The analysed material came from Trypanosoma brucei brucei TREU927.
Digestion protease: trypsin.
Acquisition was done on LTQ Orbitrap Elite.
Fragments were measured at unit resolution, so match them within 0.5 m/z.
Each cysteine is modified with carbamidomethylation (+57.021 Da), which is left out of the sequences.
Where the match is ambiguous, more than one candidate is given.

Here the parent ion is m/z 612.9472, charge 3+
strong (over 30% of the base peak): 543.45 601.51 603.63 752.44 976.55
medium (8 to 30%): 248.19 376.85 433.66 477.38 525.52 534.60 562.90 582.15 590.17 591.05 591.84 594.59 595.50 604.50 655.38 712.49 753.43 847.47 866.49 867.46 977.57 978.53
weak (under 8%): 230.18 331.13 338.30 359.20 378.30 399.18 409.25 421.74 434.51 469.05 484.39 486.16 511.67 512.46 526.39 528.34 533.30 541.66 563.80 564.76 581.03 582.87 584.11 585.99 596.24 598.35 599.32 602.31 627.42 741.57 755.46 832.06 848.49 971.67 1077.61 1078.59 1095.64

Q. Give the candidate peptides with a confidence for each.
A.
1. QHYVVQSENPDMAYR (confident)

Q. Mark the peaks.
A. b2-H2O (248.19), y2 (338.30), y6++ (376.85), b6++ (378.30), y3 (409.25), b7++ (421.74), y7++ (433.66), b8-H2O++ (477.38), b8++ (486.16), b4 (528.34), b9-H2O++ or b9-NH3++ (534.60), y9++ (541.66), b9++ (543.45), b5 (627.42), y5 or y11++ (655.38), y6 (752.44), y6 isotope (753.43), b6 (755.46), b14++ (832.06), y7 (866.49), y7 isotope (867.46)

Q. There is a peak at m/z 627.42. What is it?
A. The ion b5 gives the peak at m/z 627.42; it corresponds to the first 5 residues (QHYVV), charge 1+.

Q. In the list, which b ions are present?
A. b4, b5, b6, b7, b8, b9 and b14.

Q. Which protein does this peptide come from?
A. ATP-dependent RNA helicase (Tb04.1H19.1490, D6XFK8), residues 639 to 653.

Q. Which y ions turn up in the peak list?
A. y2, y3, y6, y7 and y9.